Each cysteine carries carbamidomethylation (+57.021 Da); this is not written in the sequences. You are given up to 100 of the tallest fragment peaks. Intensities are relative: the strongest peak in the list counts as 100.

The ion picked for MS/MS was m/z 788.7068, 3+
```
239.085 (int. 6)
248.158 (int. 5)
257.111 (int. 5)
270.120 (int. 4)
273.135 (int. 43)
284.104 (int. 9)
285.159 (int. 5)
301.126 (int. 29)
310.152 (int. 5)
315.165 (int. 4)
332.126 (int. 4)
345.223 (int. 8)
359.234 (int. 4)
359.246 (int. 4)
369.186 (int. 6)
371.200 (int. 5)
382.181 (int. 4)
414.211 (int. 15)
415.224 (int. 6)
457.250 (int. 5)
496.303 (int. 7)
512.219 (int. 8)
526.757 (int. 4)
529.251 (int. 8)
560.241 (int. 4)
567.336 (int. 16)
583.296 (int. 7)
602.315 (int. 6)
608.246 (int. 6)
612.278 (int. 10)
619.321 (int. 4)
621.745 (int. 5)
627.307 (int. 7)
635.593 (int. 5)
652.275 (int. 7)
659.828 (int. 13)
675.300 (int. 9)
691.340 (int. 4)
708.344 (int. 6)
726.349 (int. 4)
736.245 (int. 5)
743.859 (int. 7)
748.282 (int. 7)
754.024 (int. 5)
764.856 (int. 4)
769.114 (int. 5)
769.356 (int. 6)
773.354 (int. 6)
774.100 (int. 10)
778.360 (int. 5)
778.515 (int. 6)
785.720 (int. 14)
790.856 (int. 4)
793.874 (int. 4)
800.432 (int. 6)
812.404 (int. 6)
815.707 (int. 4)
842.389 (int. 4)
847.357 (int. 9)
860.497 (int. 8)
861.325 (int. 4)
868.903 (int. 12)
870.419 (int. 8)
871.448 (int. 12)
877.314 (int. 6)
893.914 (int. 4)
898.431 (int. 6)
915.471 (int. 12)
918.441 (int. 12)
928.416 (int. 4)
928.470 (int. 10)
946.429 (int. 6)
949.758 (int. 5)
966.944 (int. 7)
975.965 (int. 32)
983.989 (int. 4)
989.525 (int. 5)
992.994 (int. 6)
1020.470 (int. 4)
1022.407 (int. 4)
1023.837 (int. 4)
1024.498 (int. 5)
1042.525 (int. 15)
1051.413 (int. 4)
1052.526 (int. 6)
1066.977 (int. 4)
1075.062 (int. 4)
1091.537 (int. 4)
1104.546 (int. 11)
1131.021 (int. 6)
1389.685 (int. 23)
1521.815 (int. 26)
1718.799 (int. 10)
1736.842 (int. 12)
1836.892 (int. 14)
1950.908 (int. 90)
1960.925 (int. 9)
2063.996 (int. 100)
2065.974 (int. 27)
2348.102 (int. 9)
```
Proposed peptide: NWLDVDTMADVDEVGHAHLAR
Confidence in the match: near certain
Calculated monoisotopic mass: 2363.0964 Da
Error: +0.9 ppm
Backbone bonds with an ion: 13 of 20
Source protein: ATP phosphoribosyltransferase (hisG, B8H5P6)
Residues: 109-129
Protein's organism: Caulobacter vibrioides
Observed mass: 2363.099 Da
Assigned peaks:
m/z 273.135: a2
m/z 284.104: b2-17
m/z 301.126: b2
m/z 359.234: y3
m/z 414.211: b3
m/z 496.303: y4
m/z 512.219: b4-17
m/z 567.336: y5
m/z 602.315: y11^2
m/z 659.828: y12^2
m/z 860.497: y8
m/z 868.903: y16^2
m/z 918.441: y17^2
m/z 966.944: y18-18^2
m/z 975.965: y18^2
m/z 989.525: y9
m/z 1104.546: y10
m/z 1389.685: y13
m/z 1718.799: y16-18
m/z 1950.908: y18
m/z 2063.996: y19

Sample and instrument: Sample source (organism): Caulobacter vibrioides NA1000. Proteins were cut into peptides with trypsin. Instrument: timsTOF Pro.